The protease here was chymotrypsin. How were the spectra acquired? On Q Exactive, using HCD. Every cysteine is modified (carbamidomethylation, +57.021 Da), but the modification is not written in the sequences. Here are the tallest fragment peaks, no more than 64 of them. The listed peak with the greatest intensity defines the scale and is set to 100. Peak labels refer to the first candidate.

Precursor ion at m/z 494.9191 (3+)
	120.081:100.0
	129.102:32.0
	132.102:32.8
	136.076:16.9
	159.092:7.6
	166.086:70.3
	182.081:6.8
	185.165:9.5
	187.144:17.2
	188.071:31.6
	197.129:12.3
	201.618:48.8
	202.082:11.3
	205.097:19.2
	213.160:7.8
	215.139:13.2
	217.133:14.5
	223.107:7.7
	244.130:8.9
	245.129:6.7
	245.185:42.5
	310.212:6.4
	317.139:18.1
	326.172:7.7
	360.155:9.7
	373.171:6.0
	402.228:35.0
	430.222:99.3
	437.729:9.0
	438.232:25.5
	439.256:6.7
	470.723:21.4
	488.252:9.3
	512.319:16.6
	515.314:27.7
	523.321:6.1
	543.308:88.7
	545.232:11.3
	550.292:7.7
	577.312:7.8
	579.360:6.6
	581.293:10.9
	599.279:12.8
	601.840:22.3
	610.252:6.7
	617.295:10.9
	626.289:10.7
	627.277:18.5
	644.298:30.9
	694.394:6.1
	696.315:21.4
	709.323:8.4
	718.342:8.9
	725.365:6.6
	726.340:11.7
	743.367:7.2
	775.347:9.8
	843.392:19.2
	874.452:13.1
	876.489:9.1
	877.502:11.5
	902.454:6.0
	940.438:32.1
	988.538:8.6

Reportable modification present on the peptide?
Modifications to report: none.

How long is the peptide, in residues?
It contains 12 residues.

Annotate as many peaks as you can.
166.086: y1; 223.107: y2; 581.293: y5; 696.315: y6; 843.392: y7; 940.438: y8; 470.723: y8++; 317.139: b2; 430.222: b3; 543.308: b4; 902.454: b7; 205.097: y2-H2O; 402.228: a3; 515.314: a4; 217.133: internal PF-CO; 244.130: internal DK; 245.129: internal PF; 360.155: internal PFD; 373.171: internal DKE; 488.252: internal PFDK; 617.295: internal PFDKE; 718.342: internal PFDKET; 120.081: F immonium

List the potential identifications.
RCILPFDKETGF (confident)

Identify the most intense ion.
m/z 120.081 is F immonium: the immonium ion of phenylalanine.

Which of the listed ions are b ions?
b2, b3, b4 and b7.

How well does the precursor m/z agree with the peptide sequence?
Referenced to the computed m/z of 494.9185, the error is +1.2 ppm.

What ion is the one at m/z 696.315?
For m/z 696.315, the assignment is y6: the last 6 residues (DKETGF), charge 1+.